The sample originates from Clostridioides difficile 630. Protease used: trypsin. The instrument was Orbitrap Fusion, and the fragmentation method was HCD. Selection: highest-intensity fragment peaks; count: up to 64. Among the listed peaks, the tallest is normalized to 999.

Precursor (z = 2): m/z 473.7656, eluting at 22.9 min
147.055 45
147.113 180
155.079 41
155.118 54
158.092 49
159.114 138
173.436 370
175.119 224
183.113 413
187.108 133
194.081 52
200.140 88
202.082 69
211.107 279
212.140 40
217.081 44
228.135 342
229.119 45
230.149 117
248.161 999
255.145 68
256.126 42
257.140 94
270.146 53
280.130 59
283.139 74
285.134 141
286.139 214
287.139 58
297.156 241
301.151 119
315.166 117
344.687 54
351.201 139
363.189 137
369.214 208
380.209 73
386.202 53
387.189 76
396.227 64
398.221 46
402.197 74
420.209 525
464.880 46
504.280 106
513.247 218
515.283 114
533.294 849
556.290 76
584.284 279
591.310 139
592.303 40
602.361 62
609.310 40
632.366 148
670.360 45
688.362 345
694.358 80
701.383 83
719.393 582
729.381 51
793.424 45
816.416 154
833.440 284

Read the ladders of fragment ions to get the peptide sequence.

Precursor (2+) at m/z 473.7656: neutral mass 945.517 Da.

y series, C-terminal residue first, counted from water plus a proton (19.018):
y1 147.113: +128.095 = K
y2 248.161: +101.048 = T
y3 363.189: +115.028 = D
y4 420.209: +57.020 = G
y5 533.294: +113.085 = L/I
y6 632.366: +99.072 = V
y7 719.393: +87.027 = S
y8 833.440: +114.047 = N
Interval from the last y ion to the full peptide (MH+): 113.08 = L/I

b ladder as read from the N-terminus, with a proton (1.007) as the base:
b2 228.135: +227.128 = a gap consistent with A + R, or L/I + N, or Q + V
b3 315.166: +87.031 = S

Answer: the peptide is LNSVLGDTK, with calculated mass 945.513 Da. Caveat: nothing in these steps tells L from I.

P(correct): 0.99
Fragment annotation: 248.161 [y2] | 533.294 [y5] | 719.393 [y7] | 420.209 [y4] | 228.135 [b2] | 833.440 [y8] | 211.107 [b2-NH3] | 297.156 [b3-H2O] | 286.139 [int(LGD)] | 147.113 [y1] | 816.416 [y8-NH3] | 632.366 [y6] | 159.114 [int(SV-CO)] | 363.189 [y3] | 187.108 [int(SV)] | 301.151 [int(NSV)] | 315.166 [b3] | 230.149 [y2-H2O] | 515.283 [y5-H2O] | 200.140 [a2] | 701.383 [y7-H2O] | 387.189 [int(LGDT)] | 402.197 [y4-H2O] | 283.139 [int(NSV-H2O)] | 202.082 [int(NS)] | 396.227 [b4-H2O] | 217.081 [int(DT)]